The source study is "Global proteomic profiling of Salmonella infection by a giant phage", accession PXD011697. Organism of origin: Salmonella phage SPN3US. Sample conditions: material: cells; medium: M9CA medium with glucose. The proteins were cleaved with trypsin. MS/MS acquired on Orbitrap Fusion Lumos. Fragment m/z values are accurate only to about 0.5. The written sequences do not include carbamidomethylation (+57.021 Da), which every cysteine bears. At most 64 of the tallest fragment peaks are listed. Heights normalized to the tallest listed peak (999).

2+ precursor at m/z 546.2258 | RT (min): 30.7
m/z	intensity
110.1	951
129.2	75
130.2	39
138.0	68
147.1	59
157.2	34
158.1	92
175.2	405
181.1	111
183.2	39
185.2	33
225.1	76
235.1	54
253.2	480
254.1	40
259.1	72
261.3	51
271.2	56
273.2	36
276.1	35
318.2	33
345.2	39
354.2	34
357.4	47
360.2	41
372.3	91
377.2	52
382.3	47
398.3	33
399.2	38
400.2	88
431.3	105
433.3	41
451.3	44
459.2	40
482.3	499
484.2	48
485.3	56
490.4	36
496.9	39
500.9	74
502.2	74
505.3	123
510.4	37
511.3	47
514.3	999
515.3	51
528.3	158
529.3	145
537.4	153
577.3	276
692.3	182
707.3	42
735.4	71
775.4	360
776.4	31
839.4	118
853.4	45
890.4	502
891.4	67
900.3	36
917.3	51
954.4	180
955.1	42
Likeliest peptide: HDM[Oxidation]DSLSDR (very high)
PTMs: oxidation on M3
Formula: C41H66N14O19S
Cleavages seen: 7 of 8
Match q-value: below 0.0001
Measured neutral mass: 1090.437 Da
Residues whose order the peaks leave open: S7-D8
Peak identities: [(175.2, "y1+"), (377.2, "y3+"), (490.4, "y4+"), (577.3, "y5+"), (692.3, "y6+"), (839.4, "y7+"), (954.4, "y8+"), (253.2, "b2+"), (400.2, "b3+"), (917.3, "b8+"), (157.2, "y1-H2O+"), (158.1, "y1-NH3+"), (273.2, "y2-NH3+"), (360.2, "y3-NH3+"), (235.1, "b2-H2O+"), (382.3, "b3-H2O+"), (225.1, "a2+"), (372.3, "a3+"), (537.4, "precursor-H2O++")]